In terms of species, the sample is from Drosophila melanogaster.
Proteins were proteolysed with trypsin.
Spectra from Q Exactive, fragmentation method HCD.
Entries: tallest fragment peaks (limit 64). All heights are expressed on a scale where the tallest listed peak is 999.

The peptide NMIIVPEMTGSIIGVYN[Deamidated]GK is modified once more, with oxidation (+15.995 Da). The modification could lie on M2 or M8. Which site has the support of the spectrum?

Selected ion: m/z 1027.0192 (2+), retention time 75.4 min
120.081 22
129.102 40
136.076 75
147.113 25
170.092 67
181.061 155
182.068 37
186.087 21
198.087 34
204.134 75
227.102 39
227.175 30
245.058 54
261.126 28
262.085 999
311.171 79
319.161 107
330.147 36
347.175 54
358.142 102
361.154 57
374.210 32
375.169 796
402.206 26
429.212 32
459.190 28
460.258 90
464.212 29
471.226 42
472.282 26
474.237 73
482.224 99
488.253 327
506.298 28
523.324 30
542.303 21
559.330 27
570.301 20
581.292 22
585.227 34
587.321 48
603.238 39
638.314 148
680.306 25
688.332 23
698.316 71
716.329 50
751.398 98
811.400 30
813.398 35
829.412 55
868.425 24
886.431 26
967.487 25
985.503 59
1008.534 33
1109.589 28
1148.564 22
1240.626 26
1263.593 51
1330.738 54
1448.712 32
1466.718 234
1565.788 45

On the basis of b2 at 262.085, b3 at 375.169 and b4 at 488.253, the site that fits is M2, not M8. With the modification at M2, the peptide reads NM[Oxidation]IIVPEMTGSIIGVYN[Deamidated]GK.

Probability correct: 0.99
Assigned peaks:
  147.113 y1
  204.134 y2
  319.161 y3
  482.224 y4
  581.292 y5
  638.314 y6
  751.398 y7
  1008.534 y10
  1109.589 y11
  1240.626 y12
  1466.718 y14
  1565.788 y15
  262.085 b2
  375.169 b3
  488.253 b4
  587.321 b5
  129.102 y1-H2O
  464.212 y4-H2O
  1448.712 y14-H2O
  198.087 b2-CH4SO
  245.058 b2-NH3
  311.171 b3-CH4SO
  358.142 b3-NH3
  471.226 b4-NH3
  523.324 b5-CH4SO
  570.301 b5-NH3
  347.175 a3
  460.258 a4
  559.330 a5
  227.102 int. PE
  227.175 int. II
  261.126 int. M[Oxidation]I
  374.210 int. M[Oxidation]II
  459.190 int. PEMT
  136.076 imm Y